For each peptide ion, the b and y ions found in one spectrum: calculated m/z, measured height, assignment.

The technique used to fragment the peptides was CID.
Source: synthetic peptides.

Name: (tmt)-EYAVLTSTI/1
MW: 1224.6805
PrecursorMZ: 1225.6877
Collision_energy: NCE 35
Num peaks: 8
359.213 40 b1
522.276 230 b2
593.313 539 b3
692.382 979 b4
805.466 999 b5
906.513 789 b6
993.545 260 b7
1094.593 190 b8

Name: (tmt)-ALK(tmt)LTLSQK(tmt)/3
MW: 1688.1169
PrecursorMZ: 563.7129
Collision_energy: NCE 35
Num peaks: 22
301.207 120 b1
376.276 230 y1
386.278 400 b3^2
414.291 80 b2
442.820 470 b4^2
493.344 999 b5^2
504.334 190 y2
549.886 719 b6^2
591.366 609 y3
593.402 200 b7^2
638.424 160 y7^2
657.431 210 b8^2
694.966 370 y8^2
704.450 400 y4
771.549 20 b3
805.498 250 y5
884.633 20 b4
918.582 110 y6
985.681 20 b5
1098.765 20 b6
1185.797 20 b7
1313.856 10 b8

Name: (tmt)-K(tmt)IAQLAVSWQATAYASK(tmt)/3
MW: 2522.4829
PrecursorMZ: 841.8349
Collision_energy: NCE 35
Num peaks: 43
376.276 278 y1
386.278 28 b3^2
450.308 69 b4^2
463.308 444 y2
506.850 97 b5^2
534.345 583 y3
542.368 291 b6^2
587.428 28 b1
591.902 541 b7^2
627.838 55 y9^2
635.418 389 b8^2
697.408 999 y4
700.512 14 b2
720.888 55 y11^2
728.458 166 b9^2
756.406 42 y12^2
768.445 458 y5
771.549 42 b3
792.487 846 b10^2
812.948 125 y13^2
828.006 569 b11^2
869.493 749 y6
876.978 28 y14^2
878.530 860 b12^2
899.608 42 b4
912.496 42 y15^2
914.048 846 b13^2
940.530 458 y7
969.038 14 y16^2
995.580 541 b14^2
1012.692 42 b5
1031.099 541 b15^2
1068.589 222 y8
1074.615 513 b16^2
1083.729 83 b6
1182.797 236 b7
1254.668 97 y9
1269.829 55 b8
1341.700 139 y10
1440.768 28 y11
1455.909 28 b9
1511.806 28 y12
1583.967 14 b10

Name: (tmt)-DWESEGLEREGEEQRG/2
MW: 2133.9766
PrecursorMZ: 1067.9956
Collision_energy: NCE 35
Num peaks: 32
345.197 80 b1
360.199 70 y3
480.728 10 y8^2
489.242 60 y4
531.276 40 b2
545.250 10 y9^2
630.302 90 y11^2
660.319 110 b3
675.306 110 y6
730.846 20 b10^2
738.340 100 y13^2
747.351 40 b4
759.357 10 b11^2
802.861 40 y14^2
804.348 50 y7
823.878 30 b12^2
876.394 150 b5
888.400 40 b13^2
895.901 999 y15^2
933.415 40 b6
952.429 40 b14^2
960.449 110 y8
1030.480 230 b15^2
1046.499 80 b7
1175.542 110 b8
1259.597 130 y11
1331.643 20 b9
1460.686 60 b10
1475.672 40 y13
1646.750 60 b12
1775.792 70 b13
1790.794 30 y15

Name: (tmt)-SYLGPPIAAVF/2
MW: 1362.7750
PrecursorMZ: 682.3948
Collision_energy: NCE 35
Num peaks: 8
265.155 285 y2
593.350 285 b3
650.371 285 b4
714.419 143 y7
771.440 143 y8
957.561 285 b7
1028.598 285 b8
1099.635 999 b9

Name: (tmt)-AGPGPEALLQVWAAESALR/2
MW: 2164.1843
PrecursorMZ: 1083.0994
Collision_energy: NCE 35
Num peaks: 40
301.207 20 b1
358.229 230 b2
359.240 50 y3
446.272 380 y4
455.282 60 b3
512.303 300 b4
565.801 20 y10^2
575.315 150 y5
609.356 50 b5
622.343 60 y11^2
646.352 290 y6
678.885 30 y12^2
717.389 460 y7
738.398 549 b6
809.435 569 b7
827.452 10 y15^2
855.962 20 y16^2
903.468 999 y8
922.520 759 b8
932.999 420 y18^2
1002.537 669 y9
1035.604 569 b9
1130.595 729 y10
1163.662 719 b10
1243.679 989 y11
1262.731 849 b11
1356.763 779 y12
1427.801 799 y13
1448.810 320 b12
1519.847 240 b13
1556.843 110 y14
1590.884 160 b14
1653.896 559 y15
1710.917 320 y16
1719.927 430 b15
1806.959 40 b16
1807.970 679 y17
1864.992 599 y18
1877.996 90 b17
1991.080 300 b18

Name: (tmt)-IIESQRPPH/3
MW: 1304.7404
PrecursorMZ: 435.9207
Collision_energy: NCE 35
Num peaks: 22
127.068 10 y2^2
156.077 240 y1
175.595 10 y3^2
253.130 40 y2
253.645 20 y4^2
317.675 50 y5^2
343.254 220 b1
350.182 250 y3
361.191 509 y6^2
425.712 170 y7^2
456.338 290 b2
478.790 999 b6^2
482.254 220 y8^2
506.283 330 y4
527.316 250 b7^2
575.843 519 b8^2
585.381 749 b3
634.342 100 y5
672.413 50 b4
721.374 80 y6
800.472 30 b5
850.417 20 y7

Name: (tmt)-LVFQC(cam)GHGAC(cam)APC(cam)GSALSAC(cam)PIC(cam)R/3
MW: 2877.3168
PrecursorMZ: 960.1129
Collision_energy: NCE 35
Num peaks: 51
335.150 30 y2
343.254 70 b1
442.323 140 b2
448.234 10 y3
488.739 10 y8^2
545.286 30 y4
589.391 20 b3
600.313 420 b9^2
676.299 30 y12^2
680.329 30 b10^2
705.317 20 y5
715.847 609 b11^2
717.450 599 b4
760.344 10 y14^2
764.374 30 b12^2
776.354 260 y6
840.360 20 y15^2
844.389 60 b13^2
863.386 659 y7
872.900 40 b14^2
875.878 20 y16^2
877.480 160 b5
904.389 10 y17^2
916.416 10 b15^2
934.502 320 b6
951.934 50 b16^2
972.918 30 y18^2
976.470 270 y8
1001.429 40 y19^2
1047.507 200 y9
1051.992 30 b18^2
1071.561 260 b7
1087.511 10 b19^2
1128.582 60 b8
1134.539 110 y10
1145.474 10 y21^2
1191.561 230 y11
1199.619 100 b9
1216.052 10 b21^2
1219.008 40 y22^2
1268.542 10 y23^2
1351.592 100 y12
1352.610 160 b23^2
1359.650 80 b10
1430.687 340 b11
1448.644 999 y13
1519.681 170 y14
1679.712 120 y15
1744.792 10 b14
1750.749 50 y16
1807.771 90 y17

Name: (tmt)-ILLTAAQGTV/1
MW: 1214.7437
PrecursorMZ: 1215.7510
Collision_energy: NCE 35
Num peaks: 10
343.254 20 b1
456.338 200 b2
569.422 320 b3
670.470 370 b4
741.507 549 b5
812.544 759 b6
873.504 20 y9
940.603 999 b7
997.624 410 b8
1098.672 719 b9

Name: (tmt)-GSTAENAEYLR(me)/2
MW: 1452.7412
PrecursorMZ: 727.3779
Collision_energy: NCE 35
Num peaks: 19
287.192 70 b1
302.219 20 y2
374.224 90 b2
465.282 490 y3
475.271 140 b3
546.308 240 b4
594.325 60 y4
665.362 80 y5
675.351 490 b5
779.405 350 y6
789.394 250 b6
860.431 230 b7
908.447 110 y7
979.484 160 y8
989.474 999 b8
1080.532 140 y9
1152.537 480 b9
1167.564 90 y10
1265.621 360 b10

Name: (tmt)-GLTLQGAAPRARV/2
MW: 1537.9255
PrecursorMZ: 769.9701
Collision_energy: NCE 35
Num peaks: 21
287.192 20 b1
345.224 10 y3
400.276 30 b2
501.326 50 y4
570.336 10 y11^2
598.378 60 y5
614.407 40 b4
633.380 30 b11^2
669.415 20 y6
711.431 999 b12^2
740.453 90 y7
742.466 70 b5
797.474 30 y8
799.488 30 b6
870.525 70 b7
925.533 20 y9
941.562 110 b8
1038.615 20 y10
1139.664 20 y11
1194.716 20 b10
1265.753 20 b11

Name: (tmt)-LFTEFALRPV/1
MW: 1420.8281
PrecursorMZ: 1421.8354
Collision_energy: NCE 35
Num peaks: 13
490.323 90 b2
555.361 20 y5
591.370 110 b3
702.430 340 y6
720.413 460 b4
831.472 40 y7
867.481 629 b5
932.520 30 y8
938.518 999 b6
1051.603 629 b7
1079.588 40 y9
1207.704 639 b8
1304.756 60 b9

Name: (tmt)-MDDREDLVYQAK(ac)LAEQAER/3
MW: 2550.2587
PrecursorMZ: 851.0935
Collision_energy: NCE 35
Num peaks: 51
304.162 30 y2
316.654 30 y5^2
352.172 30 y6^2
361.211 110 b1
374.186 30 b4^2
375.199 50 y3
408.714 20 y7^2
438.708 60 b5^2
476.238 470 b2
493.767 70 y8^2
496.221 999 b6^2
503.257 170 y4
529.285 70 y9^2
552.763 140 b7^2
591.265 260 b3
593.315 140 y10^2
602.297 300 b8^2
632.300 270 y5
674.846 90 y11^2
683.829 390 b9^2
703.337 480 y6
724.381 80 y12^2
747.366 20 b4
747.858 759 b10^2
783.377 490 b11^2
816.421 599 y7
838.436 200 y14^2
868.430 599 b12^2
876.408 120 b5
902.957 40 y15^2
924.972 579 b13^2
960.490 270 b14^2
981.008 210 y16^2
986.527 300 y8
991.435 110 b6
1025.012 300 b15^2
1038.521 959 y17^2
1057.564 430 y9
1089.041 519 b16^2
1096.035 130 y18^2
1104.519 160 b7
1124.559 120 b17^2
1185.622 190 y10
1189.081 250 b18^2
1203.588 140 b8
1348.686 150 y11
1366.651 40 b9
1447.754 70 y12
1494.710 10 b10
1560.838 170 y13
1565.747 30 b11